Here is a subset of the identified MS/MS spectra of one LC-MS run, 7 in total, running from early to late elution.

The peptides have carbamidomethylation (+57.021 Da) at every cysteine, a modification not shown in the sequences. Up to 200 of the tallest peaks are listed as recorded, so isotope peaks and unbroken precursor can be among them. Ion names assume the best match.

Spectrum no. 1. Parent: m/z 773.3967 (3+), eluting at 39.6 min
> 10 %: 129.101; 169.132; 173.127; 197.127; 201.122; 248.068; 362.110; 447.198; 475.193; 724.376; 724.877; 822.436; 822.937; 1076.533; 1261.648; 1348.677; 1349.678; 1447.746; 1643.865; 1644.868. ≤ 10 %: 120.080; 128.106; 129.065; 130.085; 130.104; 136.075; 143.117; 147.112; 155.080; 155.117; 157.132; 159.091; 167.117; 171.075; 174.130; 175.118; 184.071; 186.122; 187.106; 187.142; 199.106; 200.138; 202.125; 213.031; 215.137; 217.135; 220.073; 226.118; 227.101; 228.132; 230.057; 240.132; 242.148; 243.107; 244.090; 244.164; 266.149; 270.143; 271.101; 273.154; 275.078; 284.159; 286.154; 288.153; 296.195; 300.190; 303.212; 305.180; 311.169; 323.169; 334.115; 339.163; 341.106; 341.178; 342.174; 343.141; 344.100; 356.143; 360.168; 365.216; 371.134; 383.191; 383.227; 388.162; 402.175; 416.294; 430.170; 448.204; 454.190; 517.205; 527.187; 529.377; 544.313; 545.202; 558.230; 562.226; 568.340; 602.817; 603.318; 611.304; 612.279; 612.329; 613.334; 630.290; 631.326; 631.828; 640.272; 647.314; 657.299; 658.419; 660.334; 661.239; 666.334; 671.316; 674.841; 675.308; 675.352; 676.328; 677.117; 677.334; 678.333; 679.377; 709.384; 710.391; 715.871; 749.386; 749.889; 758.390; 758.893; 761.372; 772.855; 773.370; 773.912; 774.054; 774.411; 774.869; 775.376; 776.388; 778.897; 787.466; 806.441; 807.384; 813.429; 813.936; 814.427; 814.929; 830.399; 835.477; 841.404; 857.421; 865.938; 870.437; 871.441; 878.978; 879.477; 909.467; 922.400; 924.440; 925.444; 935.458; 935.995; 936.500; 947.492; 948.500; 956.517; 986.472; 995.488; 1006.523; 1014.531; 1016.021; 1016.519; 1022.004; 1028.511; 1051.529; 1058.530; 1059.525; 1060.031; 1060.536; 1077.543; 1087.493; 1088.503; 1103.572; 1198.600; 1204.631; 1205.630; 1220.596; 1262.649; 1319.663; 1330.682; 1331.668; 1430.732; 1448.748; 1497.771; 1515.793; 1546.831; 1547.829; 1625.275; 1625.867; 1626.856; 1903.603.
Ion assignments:
y1-H2O	129.101
y1-NH3	130.085
y1-H2O iso1	130.104
y1	147.112
internal PV-CO	169.132
a2	173.127
a2 iso1	174.130
internal GK	186.122
internal VS	187.106
internal PV	197.127
y3-NH3^2	200.138
b2	201.122
b2 iso1	202.125
internal SC-CO	220.073
internal NI	228.132
internal SC-H2O	230.057
internal SC	248.068
b3-H2O	270.143
internal SGK	273.154
internal CN	275.078
b3	288.153
internal PVV	296.195
y2	303.212
internal SCN-H2O	344.100
internal SCN	362.110
internal PVVS	383.227
internal CNI	388.162
y3	416.294
b4-H2O	430.170
internal SCNI	475.193
y4	529.377
b5-NH3	545.202
b5	562.226
internal PVVSGK	568.340
y9^2	602.817
y9^2 iso1	603.318
y10^2	631.326
y10^2 iso1	631.828
a6	647.314
b6-H2O	657.299
y5	658.419
y11-NH3^2	666.334
y11^2	674.841
b6	675.308
y12^2	724.376
y12^2 iso1	724.877
y6	787.466
y14-H2O^2	813.429
y14-H2O^2 iso1	813.936
y14^2	822.436
y14^2 iso1	822.937
y15^2	878.978
y15^2 iso1	879.477
y16^2	935.995
y16^2 iso1	936.500
y7	947.492
y7 iso1	948.500
y17^2	1016.021
y17^2 iso1	1016.519
y8-H2O	1058.530
y18^2	1059.525
y18^2 iso1	1060.031
y18^2 iso2	1060.536
y8	1076.533
y8 iso1	1077.543
y9	1204.631
y9 iso1	1205.630
y10	1261.648
y10 iso1	1262.649
y11	1348.677
y11 iso1	1349.678
y12-NH3	1430.732
y12	1447.746
y12 iso1	1448.748
y14-H2O	1625.867
y14	1643.865
y14 iso1	1644.868
Sequence: TVSCNIPVVSGKECEEIIRK [almost certain]

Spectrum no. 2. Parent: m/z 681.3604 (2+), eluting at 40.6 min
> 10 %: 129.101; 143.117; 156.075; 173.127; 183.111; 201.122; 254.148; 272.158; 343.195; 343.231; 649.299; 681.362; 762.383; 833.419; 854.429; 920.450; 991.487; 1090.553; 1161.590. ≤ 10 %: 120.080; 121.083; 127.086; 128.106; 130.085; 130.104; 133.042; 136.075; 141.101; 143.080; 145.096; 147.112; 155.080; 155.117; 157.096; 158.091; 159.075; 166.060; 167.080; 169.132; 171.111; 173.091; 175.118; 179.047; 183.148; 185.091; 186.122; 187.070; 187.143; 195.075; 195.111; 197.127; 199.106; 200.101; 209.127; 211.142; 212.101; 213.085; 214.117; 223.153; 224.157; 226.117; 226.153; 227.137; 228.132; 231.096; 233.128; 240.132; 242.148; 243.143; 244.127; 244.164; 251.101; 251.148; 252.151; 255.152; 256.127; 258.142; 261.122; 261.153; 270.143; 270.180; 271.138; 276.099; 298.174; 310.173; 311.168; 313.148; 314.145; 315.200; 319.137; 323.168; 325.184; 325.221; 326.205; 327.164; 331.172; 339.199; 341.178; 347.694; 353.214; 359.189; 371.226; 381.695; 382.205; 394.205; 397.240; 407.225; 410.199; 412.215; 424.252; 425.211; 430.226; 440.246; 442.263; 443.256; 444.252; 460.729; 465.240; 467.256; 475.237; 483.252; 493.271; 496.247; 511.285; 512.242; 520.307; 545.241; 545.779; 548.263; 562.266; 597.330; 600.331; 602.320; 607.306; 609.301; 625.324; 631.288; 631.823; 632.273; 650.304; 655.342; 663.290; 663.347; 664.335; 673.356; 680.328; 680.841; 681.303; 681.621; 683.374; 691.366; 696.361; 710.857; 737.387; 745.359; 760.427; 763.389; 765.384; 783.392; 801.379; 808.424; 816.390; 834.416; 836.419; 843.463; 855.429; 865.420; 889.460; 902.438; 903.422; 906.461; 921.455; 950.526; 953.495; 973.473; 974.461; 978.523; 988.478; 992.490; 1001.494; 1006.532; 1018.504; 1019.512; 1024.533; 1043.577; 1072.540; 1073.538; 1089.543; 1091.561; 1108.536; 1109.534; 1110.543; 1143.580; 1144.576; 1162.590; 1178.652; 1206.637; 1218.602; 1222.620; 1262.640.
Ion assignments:
immonium Y	136.075
internal AV-CO	143.117
internal TA-CO	145.096
internal TA-H2O	155.080
y1	156.075
internal AS	159.075
internal AV	171.111
internal TA	173.091
a2	173.127
b2-H2O	183.111
b2	201.122
internal VAS-H2O	240.132
internal AVA	242.148
a3	244.164
b3-H2O	254.148
b3-H2O iso1	255.152
internal VAS	258.142
b3	272.158
y2	319.137
internal SSR	331.172
internal TAVA	343.195
a4	343.231
b4-H2O	353.214
internal SALS	359.189
b4	371.226
y6^2	381.695
b5-H2O	424.252
b5	442.263
internal LSSR	444.252
y8^2	460.729
y3	475.237
y9^2	496.247
b6-H2O	511.285
y4-NH3	545.241
y10^2	545.779
y4	562.266
b7	600.331
y5-H2O	631.288
y12^2	631.823
y5-NH3	632.273
y5	649.299
y5 iso1	650.304
y6-NH3	745.359
y6	762.383
y6 iso1	763.389
y7-NH3	816.390
y7	833.419
y7 iso1	834.416
y8-H2O	902.438
y8-NH3	903.422
y8	920.450
y8 iso1	921.455
y9-H2O	973.473
y9-NH3	974.461
y9	991.487
y9 iso1	992.490
b11	1043.577
y10-H2O	1072.540
y10-H2O iso1	1073.538
y10	1090.553
y10 iso1	1091.561
y11-H2O	1143.580
y11-H2O iso1	1144.576
y11	1161.590
y11 iso1	1162.590
b12	1206.637
y12	1262.640
Sequence: VTAVASALSSRYH [almost certain]

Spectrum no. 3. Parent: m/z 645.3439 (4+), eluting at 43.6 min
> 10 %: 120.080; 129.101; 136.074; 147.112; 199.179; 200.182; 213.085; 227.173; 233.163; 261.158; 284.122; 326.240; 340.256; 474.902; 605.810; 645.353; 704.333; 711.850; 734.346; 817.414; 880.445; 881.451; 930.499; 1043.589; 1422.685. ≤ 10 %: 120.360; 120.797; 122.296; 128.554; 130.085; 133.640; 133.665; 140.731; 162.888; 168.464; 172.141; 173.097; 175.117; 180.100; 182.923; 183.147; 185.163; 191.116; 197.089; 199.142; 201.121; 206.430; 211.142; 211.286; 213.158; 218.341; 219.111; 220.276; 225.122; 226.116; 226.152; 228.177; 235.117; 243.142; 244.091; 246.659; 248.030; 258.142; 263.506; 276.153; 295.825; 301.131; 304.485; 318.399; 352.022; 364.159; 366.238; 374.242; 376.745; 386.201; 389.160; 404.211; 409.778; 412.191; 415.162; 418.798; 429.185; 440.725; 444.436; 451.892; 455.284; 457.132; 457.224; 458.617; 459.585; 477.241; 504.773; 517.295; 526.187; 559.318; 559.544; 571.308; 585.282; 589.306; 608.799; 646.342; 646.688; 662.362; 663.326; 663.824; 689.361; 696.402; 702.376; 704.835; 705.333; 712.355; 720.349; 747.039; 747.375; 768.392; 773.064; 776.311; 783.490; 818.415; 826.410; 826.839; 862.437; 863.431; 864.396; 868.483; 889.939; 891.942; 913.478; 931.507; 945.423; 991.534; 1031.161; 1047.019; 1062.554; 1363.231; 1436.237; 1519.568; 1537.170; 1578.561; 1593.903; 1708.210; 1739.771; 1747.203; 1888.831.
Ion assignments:
immonium F	120.080
y1-H2O	129.101
y1-NH3	130.085
y1	147.112
internal LP-CO	183.147
internal FA-CO	191.116
a2	199.179
a2 iso1	200.182
internal LP	211.142
internal PD	213.085
internal FA	219.111
internal KP	226.152
b2	227.173
b2 iso1	228.177
internal IF-CO	233.163
internal PH	235.117
internal NK	243.142
internal QD	244.091
y2-H2O	258.142
internal IF	261.158
y2	276.153
internal PDA	284.122
b3	340.256
internal PHE	364.159
internal LIF	374.242
y3-H2O	386.201
y3	404.211
internal PDAM	415.162
y7^2	440.725
y12^3	474.902
internal PHEI	477.241
y8^2	504.773
y4	517.295
y10^2	605.810
y11^2	663.326
y11^2 iso1	663.824
y12^2	711.850
y12^2 iso1	712.355
internal PHEIQE	734.346
y19^3	747.039
y19^3 iso1	747.375
y13^2	768.392
y7-H2O	862.437
y7	880.445
y7 iso1	881.451
y15^2	889.939
b9	1043.589
y12	1422.685
Sequence: ILIFANKQDLPDAMKPHEIQEK [almost certain]

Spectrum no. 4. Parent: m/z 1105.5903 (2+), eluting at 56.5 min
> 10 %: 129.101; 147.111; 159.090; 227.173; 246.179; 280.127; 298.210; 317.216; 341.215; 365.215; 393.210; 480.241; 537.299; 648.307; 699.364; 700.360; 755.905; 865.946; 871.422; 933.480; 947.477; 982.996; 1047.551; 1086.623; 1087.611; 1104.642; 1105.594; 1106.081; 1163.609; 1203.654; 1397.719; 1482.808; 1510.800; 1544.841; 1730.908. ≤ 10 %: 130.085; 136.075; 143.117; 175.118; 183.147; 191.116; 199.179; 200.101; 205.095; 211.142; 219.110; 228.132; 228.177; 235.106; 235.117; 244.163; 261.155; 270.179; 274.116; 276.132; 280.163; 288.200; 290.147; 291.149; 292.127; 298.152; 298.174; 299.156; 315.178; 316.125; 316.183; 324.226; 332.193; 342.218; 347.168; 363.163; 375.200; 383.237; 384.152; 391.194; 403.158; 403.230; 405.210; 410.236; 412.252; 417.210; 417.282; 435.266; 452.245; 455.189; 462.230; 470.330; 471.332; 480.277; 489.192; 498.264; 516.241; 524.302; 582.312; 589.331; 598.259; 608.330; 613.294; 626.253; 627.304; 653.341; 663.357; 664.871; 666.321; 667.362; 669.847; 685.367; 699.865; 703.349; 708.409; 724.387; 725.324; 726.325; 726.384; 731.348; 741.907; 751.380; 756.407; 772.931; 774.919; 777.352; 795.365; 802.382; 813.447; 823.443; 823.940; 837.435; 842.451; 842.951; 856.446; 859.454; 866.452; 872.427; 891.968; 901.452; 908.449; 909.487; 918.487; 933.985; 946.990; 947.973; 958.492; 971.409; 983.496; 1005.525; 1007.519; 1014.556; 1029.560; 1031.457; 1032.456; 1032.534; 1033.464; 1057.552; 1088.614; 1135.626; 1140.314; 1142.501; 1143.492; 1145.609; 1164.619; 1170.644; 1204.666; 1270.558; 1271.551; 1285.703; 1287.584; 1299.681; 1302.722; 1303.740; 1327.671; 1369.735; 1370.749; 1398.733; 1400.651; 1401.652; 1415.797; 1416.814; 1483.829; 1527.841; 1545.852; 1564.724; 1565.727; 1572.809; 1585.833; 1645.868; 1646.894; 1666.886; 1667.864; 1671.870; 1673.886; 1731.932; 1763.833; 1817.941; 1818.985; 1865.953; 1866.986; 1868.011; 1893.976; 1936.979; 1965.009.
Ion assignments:
y1-H2O	129.101
y1-NH3	130.085
immonium Y	136.075
y1	147.111
immonium W	159.090
internal PL-CO	183.147
internal PL	211.142
internal YA	235.106
internal PH	235.117
y2	246.179
internal SW	274.116
b3	280.127
internal PLS-H2O	280.163
internal GYA	292.127
internal PLS	298.174
internal WE	316.125
y3	317.216
a4	365.215
b4-H2O	375.200
internal YGY	384.152
internal GYAV	391.194
b4	393.210
internal SWE	403.158
a5	452.245
internal YGYA	455.189
b5-H2O	462.230
b5	480.241
y4	480.277
internal LSWE	516.241
y5	537.299
b10^2	582.312
internal PLSWE	613.294
b6-H2O	648.307
b6	666.321
b12^2	699.364
b12^2 iso1	699.865
y12^2	708.409
internal PHIYGY	731.348
b13^2	755.905
b13^2 iso1	756.407
y13^2	772.931
b7-H2O	777.352
b7	795.365
y7	813.447
b14^2	837.435
b15^2	865.946
b15^2 iso1	866.452
b8	908.449
y15^2	909.487
y8-NH3	933.480
b16^2	947.477
b16^2 iso1	947.973
b17^2	982.996
b17^2 iso1	983.496
b9	1007.519
y17^2	1014.556
b18^2	1032.534
y9	1047.551
b10-H2O	1145.609
b10	1163.609
b10 iso1	1164.619
y10	1203.654
y10 iso1	1204.666
y11-NH3	1285.703
y11	1302.722
b12	1397.719
b12 iso1	1398.733
y12	1415.797
a13	1482.808
b13	1510.800
y13	1544.841
y13 iso1	1545.852
y15	1817.941
Sequence: [Gln->pyro-Glu]-QAPLSWELVRPHIYGYAVK [almost certain]

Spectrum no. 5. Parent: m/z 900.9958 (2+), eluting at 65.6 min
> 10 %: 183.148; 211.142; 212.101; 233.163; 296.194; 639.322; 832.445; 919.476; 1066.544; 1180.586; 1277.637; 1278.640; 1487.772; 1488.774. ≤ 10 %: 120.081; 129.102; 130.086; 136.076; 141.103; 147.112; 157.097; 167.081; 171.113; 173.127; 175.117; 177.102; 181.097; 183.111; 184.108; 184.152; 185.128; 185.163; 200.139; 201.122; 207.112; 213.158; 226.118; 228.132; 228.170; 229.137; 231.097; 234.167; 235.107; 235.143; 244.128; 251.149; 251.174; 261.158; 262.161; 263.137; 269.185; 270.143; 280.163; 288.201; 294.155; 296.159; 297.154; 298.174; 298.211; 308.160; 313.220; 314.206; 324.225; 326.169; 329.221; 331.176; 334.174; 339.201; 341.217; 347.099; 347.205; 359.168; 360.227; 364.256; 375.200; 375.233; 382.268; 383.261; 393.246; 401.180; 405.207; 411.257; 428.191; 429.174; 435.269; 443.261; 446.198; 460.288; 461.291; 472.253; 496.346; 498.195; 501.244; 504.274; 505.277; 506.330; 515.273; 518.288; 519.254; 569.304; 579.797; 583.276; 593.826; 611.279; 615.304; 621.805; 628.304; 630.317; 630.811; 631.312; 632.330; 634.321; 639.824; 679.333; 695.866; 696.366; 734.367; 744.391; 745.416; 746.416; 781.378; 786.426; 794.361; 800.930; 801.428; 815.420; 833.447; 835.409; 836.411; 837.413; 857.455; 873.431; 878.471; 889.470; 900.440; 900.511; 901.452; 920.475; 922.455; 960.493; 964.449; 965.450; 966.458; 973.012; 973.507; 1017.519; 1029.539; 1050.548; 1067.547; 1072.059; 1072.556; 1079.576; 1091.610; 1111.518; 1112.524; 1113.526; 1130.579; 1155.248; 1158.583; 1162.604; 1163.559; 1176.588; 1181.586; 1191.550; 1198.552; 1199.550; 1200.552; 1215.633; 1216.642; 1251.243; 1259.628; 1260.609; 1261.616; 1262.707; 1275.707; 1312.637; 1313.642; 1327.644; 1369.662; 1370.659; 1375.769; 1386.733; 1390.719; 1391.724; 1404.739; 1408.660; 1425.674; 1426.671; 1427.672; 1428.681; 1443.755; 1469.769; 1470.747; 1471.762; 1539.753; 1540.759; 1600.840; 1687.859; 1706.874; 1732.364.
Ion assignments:
immonium F	120.081
a2	173.127
b2-H2O	183.111
internal LP-CO	183.148
internal PN-CO	184.108
internal LP-CO iso1	184.152
internal LN-CO	200.139
b2	201.122
internal FS-CO	207.112
internal LP	211.142
internal PN	212.101
internal LN	228.132
internal LN iso1	229.137
y2-H2O	231.097
internal FS	235.107
internal SLP-H2O	280.163
b3-H2O	296.194
internal SLP	298.174
b3	314.206
internal LPL	324.225
internal LNL	341.217
internal PNF	359.168
a4	383.261
b4-H2O	393.246
y3	405.207
b4	411.257
internal PNFS	446.198
internal LPNF	472.253
b5-H2O	506.330
y4	518.288
internal PLPNF	569.304
y5-NH3	615.304
y11-H2O^2	630.317
y11-NH3^2	630.811
y11-NH3^2 iso1	631.312
y5	632.330
y11^2	639.322
y11^2 iso1	639.824
y12^2	695.866
y12^2 iso1	696.366
y13^2	744.391
y6	745.416
y6 iso1	746.416
y14^2	800.930
y14^2 iso1	801.428
y7-NH3	815.420
y7	832.445
y7 iso1	833.447
y8	919.476
y8 iso1	920.475
y9	1066.544
y9 iso1	1067.547
y10-NH3	1163.559
y10	1180.586
y10 iso1	1181.586
y11-H2O	1259.628
y11-NH3	1260.609
y11-NH3 iso1	1261.616
y11	1277.637
y11 iso1	1278.640
y12	1390.719
y12 iso1	1391.724
y13-H2O	1469.769
y13-NH3	1470.747
y13-NH3 iso1	1471.762
y13	1487.772
y13 iso1	1488.774
Sequence: ISLPLPNFSSLNLRET [almost certain]

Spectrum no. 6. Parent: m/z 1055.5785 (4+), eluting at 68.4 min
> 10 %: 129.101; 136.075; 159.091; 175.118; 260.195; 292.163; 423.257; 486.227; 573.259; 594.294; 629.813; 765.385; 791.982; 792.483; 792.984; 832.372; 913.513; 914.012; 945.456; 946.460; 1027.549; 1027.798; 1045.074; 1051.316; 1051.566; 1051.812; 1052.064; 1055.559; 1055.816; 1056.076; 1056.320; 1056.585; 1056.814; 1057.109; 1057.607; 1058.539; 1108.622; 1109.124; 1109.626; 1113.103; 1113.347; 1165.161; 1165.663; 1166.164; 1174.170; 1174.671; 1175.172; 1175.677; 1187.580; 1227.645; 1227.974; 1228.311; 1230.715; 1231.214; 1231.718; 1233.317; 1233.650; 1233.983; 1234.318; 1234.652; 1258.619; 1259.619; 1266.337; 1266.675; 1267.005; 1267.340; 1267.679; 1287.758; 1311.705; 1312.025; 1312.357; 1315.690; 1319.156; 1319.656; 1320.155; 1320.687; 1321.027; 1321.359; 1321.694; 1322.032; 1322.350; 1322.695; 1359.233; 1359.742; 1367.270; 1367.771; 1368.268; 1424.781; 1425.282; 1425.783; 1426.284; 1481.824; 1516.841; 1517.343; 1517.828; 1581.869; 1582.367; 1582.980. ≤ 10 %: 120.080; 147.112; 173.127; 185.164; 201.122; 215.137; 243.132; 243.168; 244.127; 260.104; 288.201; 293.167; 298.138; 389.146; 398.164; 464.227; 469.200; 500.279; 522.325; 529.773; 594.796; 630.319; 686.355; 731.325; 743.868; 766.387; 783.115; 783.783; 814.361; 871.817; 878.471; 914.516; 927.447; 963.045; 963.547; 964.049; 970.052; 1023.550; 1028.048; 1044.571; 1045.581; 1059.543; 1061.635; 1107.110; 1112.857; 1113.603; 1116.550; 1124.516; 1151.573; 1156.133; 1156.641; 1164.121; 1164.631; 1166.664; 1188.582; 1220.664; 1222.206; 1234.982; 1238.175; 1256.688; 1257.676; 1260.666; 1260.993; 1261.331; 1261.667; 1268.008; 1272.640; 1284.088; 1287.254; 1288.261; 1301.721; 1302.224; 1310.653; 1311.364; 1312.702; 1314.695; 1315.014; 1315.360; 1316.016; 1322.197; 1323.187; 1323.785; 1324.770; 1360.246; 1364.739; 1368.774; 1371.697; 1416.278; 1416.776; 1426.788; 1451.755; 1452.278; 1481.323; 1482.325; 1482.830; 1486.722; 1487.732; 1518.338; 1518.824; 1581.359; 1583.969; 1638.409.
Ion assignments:
immonium Y	136.075
internal TL	215.137
internal LE	243.132
y2-NH3	243.168
b2	244.127
y2	260.195
internal YK	292.163
internal YK iso1	293.167
internal LDC	389.146
b4-NH3	398.164
y3	423.257
b10-H2O^2	464.227
b5-NH3	469.200
b5	486.227
y4	522.325
b11^2	529.773
b6	573.259
b12^2	594.294
b12^2 iso1	594.796
b13^2	629.813
b13^2 iso1	630.319
b14^2	686.355
b8	731.325
b15^2	743.868
y20^3	783.115
y13^2	791.982
y13^2 iso1	792.483
y13^2 iso2	792.984
b9-H2O	814.361
b9	832.372
b10-H2O	927.447
b10	945.456
b10 iso1	946.460
y37^4	1023.550
prec-NH3^4	1051.316
prec-NH3^4 iso1	1051.566
prec-NH3^4 iso2	1051.812
prec-NH3^4 iso3	1052.064
b11	1058.539
b11 iso1	1059.543
y20-H2O^2	1165.161
y20-NH3^2	1165.663
y20-NH3^2 iso1	1166.164
y20-NH3^2 iso2	1166.664
y20^2	1174.170
y20^2 iso1	1174.671
y20^2 iso2	1175.172
y20^2 iso3	1175.677
b12	1187.580
b12 iso1	1188.582
y21-NH3^2	1222.206
y21^2	1230.715
y21^2 iso1	1231.214
y21^2 iso2	1231.718
b34^3	1233.317
b34^3 iso1	1233.650
b34^3 iso2	1233.983
b34^3 iso3	1234.318
b13	1258.619
b13 iso1	1259.619
b35^3	1266.337
b35^3 iso1	1266.675
b35^3 iso2	1267.005
b35^3 iso3	1267.340
y22^2	1287.254
y22^2 iso1	1287.758
y22^2 iso2	1288.261
b25^2	1319.156
b25^2 iso1	1319.656
b25^2 iso2	1320.155
b36^3	1320.687
b36^3 iso1	1321.027
b36^3 iso2	1321.359
b36^3 iso3	1321.694
y23^2	1367.270
y23^2 iso1	1367.771
y23^2 iso2	1368.268
y23^2 iso3	1368.774
b14	1371.697
y24-NH3^2	1416.278
y24-NH3^2 iso1	1416.776
y24^2	1424.781
y24^2 iso1	1425.282
y24^2 iso2	1425.783
y24^2 iso3	1426.284
y25^2	1481.323
y25^2 iso1	1481.824
y25^2 iso2	1482.325
y25^2 iso3	1482.830
b15	1486.722
b15 iso1	1487.732
y26^2	1516.841
y26^2 iso1	1517.343
y27^2	1581.359
y27^2 iso1	1581.869
y27^2 iso2	1582.367
Sequence: KDGNASGTTLLEALDCILPPTRPTDKPLRLPLQDVYKI [almost certain]

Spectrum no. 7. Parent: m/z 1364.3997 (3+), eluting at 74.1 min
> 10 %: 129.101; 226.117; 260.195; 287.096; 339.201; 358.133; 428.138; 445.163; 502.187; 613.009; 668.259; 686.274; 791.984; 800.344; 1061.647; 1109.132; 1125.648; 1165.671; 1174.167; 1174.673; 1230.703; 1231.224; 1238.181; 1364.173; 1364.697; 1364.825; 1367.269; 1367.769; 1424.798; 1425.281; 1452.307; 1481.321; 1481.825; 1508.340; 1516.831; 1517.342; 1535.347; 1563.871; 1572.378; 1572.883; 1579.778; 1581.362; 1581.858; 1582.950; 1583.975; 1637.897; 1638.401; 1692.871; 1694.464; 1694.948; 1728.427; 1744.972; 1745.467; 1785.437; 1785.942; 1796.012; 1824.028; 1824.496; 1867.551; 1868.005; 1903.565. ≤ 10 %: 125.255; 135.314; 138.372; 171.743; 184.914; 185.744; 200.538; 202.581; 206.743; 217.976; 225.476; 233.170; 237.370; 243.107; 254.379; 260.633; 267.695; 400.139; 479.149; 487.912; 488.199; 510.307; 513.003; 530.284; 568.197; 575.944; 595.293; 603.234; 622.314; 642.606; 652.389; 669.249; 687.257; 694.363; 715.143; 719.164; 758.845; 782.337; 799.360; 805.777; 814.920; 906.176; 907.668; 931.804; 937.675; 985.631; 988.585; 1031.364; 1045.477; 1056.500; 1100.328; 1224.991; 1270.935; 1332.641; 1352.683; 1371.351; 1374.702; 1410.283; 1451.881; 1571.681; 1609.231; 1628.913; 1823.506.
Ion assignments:
internal GNA	243.107
y2	260.195
b3	287.096
internal PLQ	339.201
b4	358.133
b5-NH3	428.138
b5	445.163
b6	502.187
b7	603.234
b8-H2O	686.274
b8-NH3	687.257
y13^2	791.984
b9-H2O	799.360
b9-NH3	800.344
y19^2	1125.648
y20-NH3^2	1165.671
y20^2	1174.167
y20^2 iso1	1174.673
y21^2	1230.703
y23^2	1367.269
y23^2 iso1	1367.769
y24^2	1424.798
y25^2	1481.321
y25^2 iso1	1481.825
y26-NH3^2	1508.340
y26^2	1516.831
y26^2 iso1	1517.342
y27-H2O^2	1572.378
y27-H2O^2 iso1	1572.883
y27^2	1581.362
y27^2 iso1	1581.858
y13	1582.950
y28-H2O^2	1628.913
y28^2	1637.897
y28^2 iso1	1638.401
y29^2	1694.464
y30^2	1744.972
y30^2 iso1	1745.467
b33^2	1785.437
b33^2 iso1	1785.942
y33^2	1867.551
Sequence: DGNASGTTLLEALDCILPPTRPTDKPLRLPLQDVYKI [almost certain]

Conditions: The biological material was derived from Homo sapiens. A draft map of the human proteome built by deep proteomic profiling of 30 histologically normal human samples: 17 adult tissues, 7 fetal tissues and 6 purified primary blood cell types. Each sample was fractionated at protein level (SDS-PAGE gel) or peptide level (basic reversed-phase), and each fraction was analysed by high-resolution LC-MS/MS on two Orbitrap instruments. Experimental condition: clinical group: histologically normal; time: fetal; material: liver; extract: basic reversed-phase peptide fractionation; method: basic reversed-phase fractionation, LTQ Orbitrap Elite; fraction: 03. Note that fragmentation was by HCD.